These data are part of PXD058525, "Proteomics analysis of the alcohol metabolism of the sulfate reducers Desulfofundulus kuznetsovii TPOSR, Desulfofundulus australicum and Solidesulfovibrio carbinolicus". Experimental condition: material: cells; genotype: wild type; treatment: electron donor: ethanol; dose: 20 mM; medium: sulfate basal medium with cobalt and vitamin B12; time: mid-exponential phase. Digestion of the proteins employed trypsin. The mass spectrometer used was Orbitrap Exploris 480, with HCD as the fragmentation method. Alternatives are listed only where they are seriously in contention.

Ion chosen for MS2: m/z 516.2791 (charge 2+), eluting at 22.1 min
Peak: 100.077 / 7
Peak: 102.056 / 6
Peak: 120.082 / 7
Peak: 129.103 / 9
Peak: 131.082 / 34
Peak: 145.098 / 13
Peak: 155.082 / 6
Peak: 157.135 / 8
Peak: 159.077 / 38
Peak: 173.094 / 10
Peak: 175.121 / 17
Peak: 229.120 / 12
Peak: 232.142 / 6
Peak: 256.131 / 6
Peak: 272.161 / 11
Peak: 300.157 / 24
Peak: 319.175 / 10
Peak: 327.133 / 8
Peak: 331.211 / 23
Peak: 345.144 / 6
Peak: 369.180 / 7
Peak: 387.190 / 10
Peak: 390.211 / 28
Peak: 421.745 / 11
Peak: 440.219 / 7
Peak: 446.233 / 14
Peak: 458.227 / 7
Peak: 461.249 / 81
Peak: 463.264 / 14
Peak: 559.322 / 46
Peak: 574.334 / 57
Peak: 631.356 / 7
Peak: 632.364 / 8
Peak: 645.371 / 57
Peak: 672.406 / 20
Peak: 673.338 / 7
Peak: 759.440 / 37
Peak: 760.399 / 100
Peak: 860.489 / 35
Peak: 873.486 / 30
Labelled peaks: y1 175.121; y2 232.142; y3 319.175; y4 390.211; y5 461.249; y6 574.334; y7 645.371; y8 760.399; y9 873.486; b2 159.077; b3 272.161; b4 387.190; b5 458.227; b4-H2O 369.180; b5-H2O 440.219; a2 131.082; LD internal 229.120; ALD internal 300.157
Candidate: SALDALAASGR (confident)
Precursor mass error: +2.8 ppm; Matched intensity: 63%; Bonds covered: 9 of 10; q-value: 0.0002; Precursor neutral mass: 1030.544 Da
Another precursor seems to contribute: ATTSLLDGVR, 2+, precursor 516.79. Ions: b2 173.094; y3 331.211; y5 559.322; y6 672.406; y7 759.440; y8 860.489